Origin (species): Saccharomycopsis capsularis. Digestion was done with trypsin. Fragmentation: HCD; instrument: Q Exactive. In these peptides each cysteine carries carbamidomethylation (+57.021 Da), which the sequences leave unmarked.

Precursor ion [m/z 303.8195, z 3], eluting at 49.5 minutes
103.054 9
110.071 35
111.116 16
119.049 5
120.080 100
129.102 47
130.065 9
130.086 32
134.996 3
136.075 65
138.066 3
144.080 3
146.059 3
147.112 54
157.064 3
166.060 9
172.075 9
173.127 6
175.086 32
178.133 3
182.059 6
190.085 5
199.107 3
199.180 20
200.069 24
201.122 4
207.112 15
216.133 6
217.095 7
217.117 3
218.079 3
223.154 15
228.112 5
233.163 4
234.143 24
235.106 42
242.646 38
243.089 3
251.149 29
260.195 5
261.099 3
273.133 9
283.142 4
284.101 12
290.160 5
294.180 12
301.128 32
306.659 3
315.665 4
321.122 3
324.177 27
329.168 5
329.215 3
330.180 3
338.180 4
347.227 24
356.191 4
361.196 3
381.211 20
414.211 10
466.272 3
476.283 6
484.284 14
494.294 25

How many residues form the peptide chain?
The peptide is 7 residues long.

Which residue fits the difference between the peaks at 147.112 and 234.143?
Peak-to-peak difference 87.031; matches serine (S), residue mass 87.032.

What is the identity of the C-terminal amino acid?
K (lysine).

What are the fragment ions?
y1 at 147.112, y2 at 234.143, y3 at 347.227, y4 at 484.284, y4++ at 242.646, y5++ at 324.177, y1-H2O at 129.102, y1-NH3 at 130.086, y2-H2O at 216.133, y2-NH3 at 217.117, y3-H2O at 329.215, y4-H2O at 466.272, y5-NH3++ at 315.665, a2 at 235.106, internal-LS-CO at 173.127, internal-LS at 201.122, internal-HL-CO at 223.154, internal-HL at 251.149, internal-YH-CO at 273.133, internal-YH at 301.128, internal-HLS at 338.180, internal-YHL at 414.211, H immonium at 110.071, F immonium at 120.080, Y immonium at 136.075

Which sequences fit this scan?
DFYHLSK
Probability correct: 99%
Runners-up: none in contention

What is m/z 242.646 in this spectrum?
m/z 242.646, ion y4++, the last 4 residues (HLSK), charge 2+.

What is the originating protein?
Mitochondrial outer membrane protein porin (DASC09_016670, A0AAV5QIA2, Saccharomycopsis crataegensis), residues 20 to 26 (shared; other genes: 1).

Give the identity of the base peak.
The identity of the m/z 120.080 peak is F immonium: the immonium ion of phenylalanine.